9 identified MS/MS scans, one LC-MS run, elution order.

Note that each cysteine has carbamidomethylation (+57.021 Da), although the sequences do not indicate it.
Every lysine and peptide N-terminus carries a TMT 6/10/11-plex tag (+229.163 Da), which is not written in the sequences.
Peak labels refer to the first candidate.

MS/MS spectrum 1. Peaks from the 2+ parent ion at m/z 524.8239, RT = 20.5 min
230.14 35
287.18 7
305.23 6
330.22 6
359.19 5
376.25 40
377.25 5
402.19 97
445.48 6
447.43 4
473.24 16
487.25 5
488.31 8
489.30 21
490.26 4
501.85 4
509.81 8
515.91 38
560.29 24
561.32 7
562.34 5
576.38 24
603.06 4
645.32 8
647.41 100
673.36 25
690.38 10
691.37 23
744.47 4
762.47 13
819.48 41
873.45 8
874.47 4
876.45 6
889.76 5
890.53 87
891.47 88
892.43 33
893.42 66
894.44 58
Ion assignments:
473.24 → b2-NH3
488.31 → y4
515.91 → p-H2O++
Proposed sequence: M(ox)LALISR
Confidence: 0.90
Calculated mass: 1047.6313 Da | Precursor mass error: +1.8 ppm | Matched intensity: 6% | Taxon: Homo sapiens | Observed mass: 1047.633 Da

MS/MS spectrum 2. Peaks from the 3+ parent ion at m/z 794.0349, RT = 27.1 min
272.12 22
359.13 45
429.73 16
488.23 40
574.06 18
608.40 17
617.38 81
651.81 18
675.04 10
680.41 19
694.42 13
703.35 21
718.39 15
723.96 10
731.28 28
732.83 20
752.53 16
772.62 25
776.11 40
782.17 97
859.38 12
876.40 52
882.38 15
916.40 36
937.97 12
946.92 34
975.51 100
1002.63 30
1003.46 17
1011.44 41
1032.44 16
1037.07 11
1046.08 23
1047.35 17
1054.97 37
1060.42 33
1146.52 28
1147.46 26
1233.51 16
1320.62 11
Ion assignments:
272.12 → y2
359.13 → y3 or b1
488.23 → y4
574.06 → y11++ or b9++
608.40 → b10-H2O++
617.38 → b10++ or y5
651.81 → b11-H2O++
675.04 → y13++
680.41 → b12-H2O++
694.42 → y14-H2O++
703.35 → y14++
718.39 → b4
723.96 → b13-H2O++
731.28 → y6
732.83 → b13++
752.53 → b14-H2O++ or y15++
859.38 → y7
876.40 → b6
882.38 → b16++
916.40 → y8
937.97 → b17-H2O++
946.92 → b17++
975.51 → b7
1002.63 → b18-H2O++ or y20-H2O++
1003.46 → y9
1011.44 → y20++ or b18++
1032.44 → b8
1046.08 → b19-H2O++
1054.97 → b19++
1060.42 → y10
1146.52 → b9
1233.51 → b10
1320.62 → b11
Proposed sequence: EVMESAVGNSSGSGQNEESPR
Confidence: 0.99
Calculated mass: 2379.0811 Da | Precursor mass error: +0.7 ppm | Matched intensity: 80% | Taxon: Homo sapiens | Observed mass: 2379.083 Da

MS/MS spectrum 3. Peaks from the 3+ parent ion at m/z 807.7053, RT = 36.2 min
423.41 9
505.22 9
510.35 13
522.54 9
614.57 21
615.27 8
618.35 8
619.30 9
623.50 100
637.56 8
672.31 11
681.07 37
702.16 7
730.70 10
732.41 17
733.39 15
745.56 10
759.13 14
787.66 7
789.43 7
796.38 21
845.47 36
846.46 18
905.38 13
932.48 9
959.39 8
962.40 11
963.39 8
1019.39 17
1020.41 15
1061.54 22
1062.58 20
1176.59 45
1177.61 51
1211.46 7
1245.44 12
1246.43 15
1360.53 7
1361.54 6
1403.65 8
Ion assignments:
423.41 → b6++
505.22 → y4 or b3
510.35 → y10++
618.35 → b4
619.30 → y5
623.50 → y12++
637.56 → b10++
681.07 → y13++
702.16 → b11++
730.70 → b12++
732.41 → b5
745.56 → y14++
759.13 → b13++
787.66 → b14++
845.47 → b6 or y16++
905.38 → y8
932.48 → b7
962.40 → y9
963.39 → y9 isotope
1019.39 → y10
1061.54 → b8
1176.59 → b9
1245.44 → y12
1360.53 → y13
1361.54 → y13 isotope
Proposed sequence: TSSLNLSEDPEGGGDNNDSQR
Confidence: 0.99
Calculated mass: 2420.0891 Da | Precursor mass error: +2.1 ppm | Matched intensity: 66% | Taxon: Homo sapiens | Observed mass: 2420.094 Da

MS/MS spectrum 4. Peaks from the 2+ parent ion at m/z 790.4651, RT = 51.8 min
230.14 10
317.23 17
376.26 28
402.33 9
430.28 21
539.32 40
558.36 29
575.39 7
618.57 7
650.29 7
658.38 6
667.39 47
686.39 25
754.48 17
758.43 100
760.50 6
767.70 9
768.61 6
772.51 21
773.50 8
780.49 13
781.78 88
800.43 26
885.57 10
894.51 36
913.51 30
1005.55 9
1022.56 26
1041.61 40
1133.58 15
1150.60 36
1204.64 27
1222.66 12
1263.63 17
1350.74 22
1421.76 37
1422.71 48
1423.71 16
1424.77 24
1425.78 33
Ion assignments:
317.23 → b1
376.26 → y1
402.33 → a2
430.28 → b2
539.32 → y2
558.36 → b3
650.29 → y3-NH3
658.38 → a4
667.39 → y3
686.39 → b4
772.51 → a5
780.49 → y4
781.78 → p-H2O++
800.43 → b5
885.57 → a6
894.51 → y5
913.51 → b6
1005.55 → y6-NH3
1022.56 → y6
1041.61 → b7
1133.58 → y7-NH3
1150.60 → y7
1204.64 → b8
1263.63 → y8
Proposed sequence: SIQQNIQYK
Confidence: 0.99
Calculated mass: 1578.9135 Da | Precursor mass error: +1.3 ppm | Matched intensity: 63% | Observed mass: 1578.916 Da

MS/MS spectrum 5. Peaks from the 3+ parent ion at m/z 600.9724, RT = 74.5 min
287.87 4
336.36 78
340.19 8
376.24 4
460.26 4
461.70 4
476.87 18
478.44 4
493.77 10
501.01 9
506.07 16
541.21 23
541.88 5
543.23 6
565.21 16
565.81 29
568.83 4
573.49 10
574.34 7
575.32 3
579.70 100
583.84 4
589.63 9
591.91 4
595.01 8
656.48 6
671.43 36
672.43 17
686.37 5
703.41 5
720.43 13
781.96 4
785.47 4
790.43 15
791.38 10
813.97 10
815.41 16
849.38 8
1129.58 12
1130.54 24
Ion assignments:
460.26 → y4
476.87 → b6++
493.77 → y8++
541.21 → b7++
573.49 → b3
595.01 → p-H2O+++
671.43 → b9++
686.37 → b4
703.41 → y6-NH3
720.43 → y6
813.97 → b12++
815.41 → b5
849.38 → y7
Proposed sequence: DEVLEHELM(ox)VADR
Confidence: 0.99
Calculated mass: 1799.8927 Da | Precursor mass error: +1.5 ppm | Matched intensity: 29% | Taxon: Homo sapiens | Observed mass: 1799.895 Da

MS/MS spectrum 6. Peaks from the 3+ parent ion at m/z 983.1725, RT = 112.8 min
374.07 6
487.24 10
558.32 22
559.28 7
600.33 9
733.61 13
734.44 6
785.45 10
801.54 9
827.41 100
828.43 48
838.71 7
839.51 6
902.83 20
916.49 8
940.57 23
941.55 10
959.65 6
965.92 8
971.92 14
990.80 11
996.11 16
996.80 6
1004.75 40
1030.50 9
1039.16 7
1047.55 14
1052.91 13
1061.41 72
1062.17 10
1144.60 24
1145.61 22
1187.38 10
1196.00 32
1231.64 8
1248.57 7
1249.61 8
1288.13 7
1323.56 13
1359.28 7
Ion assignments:
487.24 → y5 or b3
558.32 → y6
559.28 → y6 isotope
600.33 → b4
785.45 → b6
827.41 → y9
828.43 → y9 isotope
902.83 → y19++
916.49 → b7
940.57 → y10
941.55 → y10 isotope
959.65 → y20++
1004.75 → b18++
1030.50 → b8
1061.41 → b19++
1144.60 → b9
1145.61 → b9 isotope
1196.00 → b22++
1248.57 → y13
1323.56 → b25++
Proposed sequence: SGLLGQMNNPSTNGVNGHLPGDALAAGR
Confidence: 0.99
Calculated mass: 2946.4933 Da | Precursor mass error: +0.8 ppm | Matched intensity: 73% | Taxon: Homo sapiens | Observed mass: 2946.496 Da

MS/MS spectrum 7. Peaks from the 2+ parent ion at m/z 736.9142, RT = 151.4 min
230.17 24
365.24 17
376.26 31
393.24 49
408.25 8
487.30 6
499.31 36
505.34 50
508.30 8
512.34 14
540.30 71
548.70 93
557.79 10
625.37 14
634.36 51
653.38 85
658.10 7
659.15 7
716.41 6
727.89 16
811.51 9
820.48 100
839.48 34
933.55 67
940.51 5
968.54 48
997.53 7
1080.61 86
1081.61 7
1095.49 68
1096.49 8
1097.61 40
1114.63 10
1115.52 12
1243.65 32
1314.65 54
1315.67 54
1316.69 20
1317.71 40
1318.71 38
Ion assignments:
365.24 → a1
376.26 → y1
393.24 → b1
487.30 → y2-H2O
505.34 → y2
512.34 → a2
540.30 → b2
625.37 → a3
634.36 → y3
653.38 → b3
727.89 → p-H2O++
811.51 → a4
820.48 → y4
839.48 → b4
933.55 → y5
940.51 → a5
968.54 → b5
1080.61 → y6
1081.61 → y6 isotope
1097.61 → b6
Proposed sequence: YFLWEEK
Confidence: 0.99
Calculated mass: 1471.8117 Da | Precursor mass error: +1.5 ppm | Matched intensity: 60% | Taxon: Homo sapiens | Observed mass: 1471.814 Da

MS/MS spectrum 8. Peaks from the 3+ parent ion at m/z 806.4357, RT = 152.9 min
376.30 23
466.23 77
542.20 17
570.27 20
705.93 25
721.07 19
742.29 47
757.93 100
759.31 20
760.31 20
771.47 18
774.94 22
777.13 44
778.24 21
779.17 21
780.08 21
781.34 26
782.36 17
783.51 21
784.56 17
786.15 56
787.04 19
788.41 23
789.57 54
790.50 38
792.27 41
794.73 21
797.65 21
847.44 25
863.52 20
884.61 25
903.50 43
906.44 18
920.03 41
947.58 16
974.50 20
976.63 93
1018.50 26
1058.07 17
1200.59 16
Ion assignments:
466.23 → y3
757.93 → b15++
771.47 → y6-H2O
789.57 → y6
863.52 → b17++
903.50 → y7
920.03 → b18++
974.50 → y8 or b10
976.63 → b19++
1058.07 → b20++
1200.59 → b12 or y10-NH3
Proposed sequence: M(ox)VGGGGVGGGLLENANPLIYQR
Confidence: 0.90
Calculated mass: 2416.2736 Da | Precursor mass error: +4.8 ppm | Matched intensity: 41% | Taxon: Homo sapiens | Observed mass: 2416.285 Da

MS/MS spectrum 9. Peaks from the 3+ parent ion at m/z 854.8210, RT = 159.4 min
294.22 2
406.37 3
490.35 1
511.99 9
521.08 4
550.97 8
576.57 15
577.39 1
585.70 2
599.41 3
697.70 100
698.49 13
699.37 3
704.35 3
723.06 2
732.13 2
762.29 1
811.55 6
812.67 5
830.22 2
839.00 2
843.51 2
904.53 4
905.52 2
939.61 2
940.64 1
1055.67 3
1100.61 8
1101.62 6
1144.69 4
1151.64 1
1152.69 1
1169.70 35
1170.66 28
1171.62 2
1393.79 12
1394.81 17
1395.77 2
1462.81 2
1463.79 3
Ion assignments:
406.37 → b6++
511.99 → b8-H2O++
550.97 → y10++
576.57 → b9-H2O++
599.41 → b4
697.70 → y13++
704.35 → y6
811.55 → b6
904.53 → y8
905.52 → y8 isotope
939.61 → b7
940.64 → b7 isotope
1100.61 → y10
1101.62 → y10 isotope
1169.70 → b9
1170.66 → b9 isotope
1393.79 → y13
1462.81 → b12
Proposed sequence: AANIVIQTEPPVPVSINSNITR
Confidence: 0.90
Calculated mass: 2561.4380 Da | Precursor mass error: +1.2 ppm | Matched intensity: 77% | Taxon: Homo sapiens | Observed mass: 2561.441 Da

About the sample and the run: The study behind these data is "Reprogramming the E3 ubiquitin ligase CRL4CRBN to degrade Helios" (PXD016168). Sample from Homo sapiens. Sample details: run type: fraction series; strain: Jurkat; material: cells; health: T-cell acute lymphoblastic leukemia cell line; time: 4 hours; tmt channels: vehicle (DMSO) x3, ALV1 1 µM, ALV2 1 µM; fraction: 2. The protein sample was treated with trypsin for digestion. Fragmentation by CID; spectra measured on Orbitrap Fusion Lumos. Fragment m/z values are accurate only to about 0.5.